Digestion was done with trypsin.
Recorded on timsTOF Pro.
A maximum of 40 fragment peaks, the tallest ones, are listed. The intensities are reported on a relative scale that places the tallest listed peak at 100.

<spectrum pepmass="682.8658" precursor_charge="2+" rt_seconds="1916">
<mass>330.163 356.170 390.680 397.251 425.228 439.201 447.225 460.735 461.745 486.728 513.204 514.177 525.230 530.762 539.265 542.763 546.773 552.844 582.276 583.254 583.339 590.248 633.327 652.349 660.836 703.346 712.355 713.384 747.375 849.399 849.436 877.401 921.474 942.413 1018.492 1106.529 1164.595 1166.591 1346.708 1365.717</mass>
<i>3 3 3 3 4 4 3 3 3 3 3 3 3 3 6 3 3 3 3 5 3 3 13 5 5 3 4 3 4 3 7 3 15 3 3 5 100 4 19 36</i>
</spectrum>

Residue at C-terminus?
The residue is lysine (K).

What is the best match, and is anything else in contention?
VTPFAHEWHLK
Conf.: strong
Also possible: nothing close

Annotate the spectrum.
356.170  FAH internal
397.251  y3
425.228  y6²⁺
460.735  y7²⁺
583.339  y4
590.248  HEWH internal
633.327  y10²⁺
849.436  y6
1164.595  y9

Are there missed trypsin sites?
No.